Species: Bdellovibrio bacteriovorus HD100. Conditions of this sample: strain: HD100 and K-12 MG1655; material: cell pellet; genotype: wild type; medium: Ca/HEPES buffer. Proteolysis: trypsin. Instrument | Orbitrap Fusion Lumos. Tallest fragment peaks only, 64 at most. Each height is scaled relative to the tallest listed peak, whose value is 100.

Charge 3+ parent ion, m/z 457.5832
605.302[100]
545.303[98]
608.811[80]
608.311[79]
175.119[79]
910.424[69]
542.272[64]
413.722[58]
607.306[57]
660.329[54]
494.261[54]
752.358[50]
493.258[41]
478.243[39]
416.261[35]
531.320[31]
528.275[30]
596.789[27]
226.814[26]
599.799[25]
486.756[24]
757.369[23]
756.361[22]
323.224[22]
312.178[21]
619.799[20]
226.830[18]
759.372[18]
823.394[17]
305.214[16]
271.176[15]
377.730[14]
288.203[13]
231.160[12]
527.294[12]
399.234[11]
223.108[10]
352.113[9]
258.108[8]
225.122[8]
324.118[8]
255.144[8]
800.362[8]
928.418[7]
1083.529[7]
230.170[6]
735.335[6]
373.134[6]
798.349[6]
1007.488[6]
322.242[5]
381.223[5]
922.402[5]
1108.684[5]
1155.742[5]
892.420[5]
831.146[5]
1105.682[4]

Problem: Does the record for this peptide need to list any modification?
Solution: Yes. What should be reported: a TMTpro tag on the N-terminus.

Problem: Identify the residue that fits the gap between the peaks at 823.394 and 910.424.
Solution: The match is serine (S): gap 87.030, residue mass 87.032.

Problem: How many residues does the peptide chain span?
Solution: It contains 8 residues.

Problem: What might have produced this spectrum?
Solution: (+304.21)-RSYDEQIR (confidence 99%)

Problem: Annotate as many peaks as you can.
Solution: y1 175.119 | b1^2 231.160 | int(EQ) 258.108 | y2-NH3 271.176 | y2 288.203 | intact tag 305.214 | int(DEQ) 373.134 | y3-NH3 399.234 | b4^2 413.722 | y3 416.261 | b5^2 478.243 | y4-H2O 527.294 | y4-NH3 528.275 | b2-NH3 531.320 | b6^2 542.272 | y4 545.303 | y5 660.329 | y6 823.394 | y7-H2O 892.420 | y7 910.424 | b6 1083.529

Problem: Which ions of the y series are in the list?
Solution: y1, y2, y3, y4, y5, y6 and y7.

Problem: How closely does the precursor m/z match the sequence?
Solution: The m/z should be 457.5831 in theory, so the error is +0.2 ppm.

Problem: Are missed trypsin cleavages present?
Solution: Yes; the enzyme missed 1, after R1.

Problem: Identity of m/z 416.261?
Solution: Identity of m/z 416.261: y3 - the last 3 residues (QIR), charge 1+.